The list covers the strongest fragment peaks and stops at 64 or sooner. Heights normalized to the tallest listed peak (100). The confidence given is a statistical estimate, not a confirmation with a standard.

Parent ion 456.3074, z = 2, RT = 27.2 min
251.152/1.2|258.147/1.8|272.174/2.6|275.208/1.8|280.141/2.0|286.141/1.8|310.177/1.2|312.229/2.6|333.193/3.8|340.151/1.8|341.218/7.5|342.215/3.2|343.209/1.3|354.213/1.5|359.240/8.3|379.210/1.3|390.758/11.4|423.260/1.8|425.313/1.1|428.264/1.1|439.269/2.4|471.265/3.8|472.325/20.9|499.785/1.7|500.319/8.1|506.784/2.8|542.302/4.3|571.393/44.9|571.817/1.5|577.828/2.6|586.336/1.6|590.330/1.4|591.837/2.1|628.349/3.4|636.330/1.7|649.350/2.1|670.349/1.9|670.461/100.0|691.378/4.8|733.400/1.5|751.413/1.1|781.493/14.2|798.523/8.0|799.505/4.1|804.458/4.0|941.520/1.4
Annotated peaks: 359.24 [y(3)] | 472.33 [y(4)] | 571.39 [y(5)] | 670.46 [y(6)] | 798.52 [y(7)] | 341.22 [b(3)] | 342.22 [y(3)-NH3] | 781.49 [y(7)-NH3] | 423.26 [b(4)-NH3] | 312.23 [internal VVL] | 425.31 [internal VVLL]
Interpretation: LQVVLLAR, 99%
Modifications: none | Formula: C42H78N12O10 | Monoisotopic mass: 910.5964 Da | Precursor error: +4.2 ppm | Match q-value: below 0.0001 | Source protein: Uncharacterized protein (MXAN_5793, Q1D093) | Position in protein: 284-291 | Measured neutral mass: 910.600 Da | Order not fixed by the main ion series: L6-R8
Likely also present: ADVAAHITGTVWK, 3+, precursor 456.91. Ions: 286.14 [b(3)] | 333.19 [y(2)] | 590.33 [y(5)] | 691.38 [y(6)] | 804.46 [y(7)] | 941.52 [y(8)]

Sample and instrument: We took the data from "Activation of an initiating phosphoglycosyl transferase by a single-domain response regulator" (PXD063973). The sample under study is from Myxococcus xanthus DK 1622. Sample details: strain: DK1622 background; material: cells. Protease for the digest: trypsin. Fragmentation by HCD; spectra measured on Orbitrap Exploris 480.